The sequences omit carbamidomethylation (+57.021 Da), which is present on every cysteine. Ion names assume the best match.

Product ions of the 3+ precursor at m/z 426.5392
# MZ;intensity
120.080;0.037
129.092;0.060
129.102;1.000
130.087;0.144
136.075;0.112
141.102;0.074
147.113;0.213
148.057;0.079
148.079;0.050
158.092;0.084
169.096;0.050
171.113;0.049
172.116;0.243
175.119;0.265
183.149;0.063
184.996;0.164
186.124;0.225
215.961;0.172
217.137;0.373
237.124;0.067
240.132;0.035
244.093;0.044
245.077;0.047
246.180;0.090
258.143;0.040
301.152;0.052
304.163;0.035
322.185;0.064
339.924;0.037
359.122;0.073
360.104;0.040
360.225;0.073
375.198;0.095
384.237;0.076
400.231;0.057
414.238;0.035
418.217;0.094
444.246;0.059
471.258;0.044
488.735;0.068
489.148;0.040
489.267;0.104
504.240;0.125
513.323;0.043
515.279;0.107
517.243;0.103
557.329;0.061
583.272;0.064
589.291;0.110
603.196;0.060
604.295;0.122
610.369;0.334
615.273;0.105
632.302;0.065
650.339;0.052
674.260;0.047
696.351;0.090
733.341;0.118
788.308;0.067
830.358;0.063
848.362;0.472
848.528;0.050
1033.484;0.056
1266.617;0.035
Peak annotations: 147.113 y1 +K | 246.180 y2 +V | 360.225 y3 +N | 489.267 y4 +E | 604.295 y5 +D | 733.341 y6 +E | 848.362 y7 +D | 488.735 y8²⁺ +K | 1033.484 y9 +G | 517.243 y9²⁺ | 129.102 y1-H2O | 130.087 y1-NH3 | 471.258 y4-H2O | 830.358 y7-H2O | 217.137 a2 | 301.152 internal-GKD | 359.122 internal-DEN | 360.104 internal-DED | 414.238 internal-LGKD | 489.148 internal-DEDE
First choice: MLGKDEDENVK, probability 0.99
Modified residues: none | Precursor error: -0.9 ppm | Bond coverage: 9 of 10 | Organism: Homo sapiens | Neutral mass: 1276.596 Da | Residues the ladder does not order: M1-L2

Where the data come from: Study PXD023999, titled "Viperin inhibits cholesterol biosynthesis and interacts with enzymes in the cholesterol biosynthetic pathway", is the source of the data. Organism: Homo sapiens. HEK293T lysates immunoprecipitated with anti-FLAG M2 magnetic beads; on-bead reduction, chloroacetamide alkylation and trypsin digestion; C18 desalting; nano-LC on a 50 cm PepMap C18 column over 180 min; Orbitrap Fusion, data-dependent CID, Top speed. Recorded for this sample: strain: HEK293T; material: cells; genotype: 3x-FLAG-viperin overexpression; treatment: anti-FLAG pull-down; extract: anti-FLAG immunoprecipitation. Protease used: trypsin. Data were collected with HCD fragmentation on Orbitrap Fusion.